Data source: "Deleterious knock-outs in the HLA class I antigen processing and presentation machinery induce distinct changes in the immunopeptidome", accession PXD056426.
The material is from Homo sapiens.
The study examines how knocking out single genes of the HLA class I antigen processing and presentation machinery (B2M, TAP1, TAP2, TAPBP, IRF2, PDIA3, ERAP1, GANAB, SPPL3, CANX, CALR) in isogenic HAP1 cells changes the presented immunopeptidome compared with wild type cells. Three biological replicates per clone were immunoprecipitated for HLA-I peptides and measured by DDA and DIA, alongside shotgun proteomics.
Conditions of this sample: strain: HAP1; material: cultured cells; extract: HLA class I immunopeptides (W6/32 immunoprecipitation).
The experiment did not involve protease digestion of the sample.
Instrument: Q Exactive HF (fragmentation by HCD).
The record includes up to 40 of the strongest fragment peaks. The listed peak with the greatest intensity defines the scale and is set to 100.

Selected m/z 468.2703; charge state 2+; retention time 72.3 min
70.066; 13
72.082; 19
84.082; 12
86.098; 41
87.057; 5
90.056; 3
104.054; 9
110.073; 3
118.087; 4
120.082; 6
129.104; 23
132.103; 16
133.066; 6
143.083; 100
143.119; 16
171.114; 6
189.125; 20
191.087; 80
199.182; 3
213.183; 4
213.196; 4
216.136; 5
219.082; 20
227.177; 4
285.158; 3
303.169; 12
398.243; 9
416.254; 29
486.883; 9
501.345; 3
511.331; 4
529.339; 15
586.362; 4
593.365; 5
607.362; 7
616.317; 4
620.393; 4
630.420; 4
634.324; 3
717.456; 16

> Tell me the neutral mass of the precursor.
A neutral mass of 934.526 Da follows from (m/z − 1.00728) × 2.

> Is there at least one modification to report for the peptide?
The answer is no.

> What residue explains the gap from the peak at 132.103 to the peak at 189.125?
The interval measures 57.022 and matches glycine (G), residue mass 57.021.

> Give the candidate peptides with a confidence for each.
SMSSKIIGI 0.99

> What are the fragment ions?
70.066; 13 [?]
72.082; 19 [?]
84.082; 12 [imm K-NH3]
86.098; 41 [imm L/I]
87.057; 5 [?]
90.056; 3 [?]
104.054; 9 [imm M]
110.073; 3 [?]
118.087; 4 [?]
120.082; 6 [?]
129.104; 23 [?]
132.103; 16 [y1]
133.066; 6 [?]
143.083; 100 [?]
143.119; 16 [?]
171.114; 6 [y2-H2O]
189.125; 20 [y2]
191.087; 80 [a2]
199.182; 3 [?]
213.183; 4 [?]
213.196; 4 [?]
216.136; 5 [?]
219.082; 20 [b2]
227.177; 4 [?]
285.158; 3 [int. SSK-H2O]
303.169; 12 [int. SSK]
398.243; 9 [?]
416.254; 29 [int. SSKI]
486.883; 9 [?]
501.345; 3 [?]
511.331; 4 [?]
529.339; 15 [?]
586.362; 4 [?]
593.365; 5 [?]
607.362; 7 [?]
616.317; 4 [b6-H2O]
620.393; 4 [?]
630.420; 4 [y6]
634.324; 3 [b6]
717.456; 16 [y7]

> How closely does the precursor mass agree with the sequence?
By calculation the m/z is 468.2652, which means an error of +11.0 ppm.

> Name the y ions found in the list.
y1, y2, y6 and y7.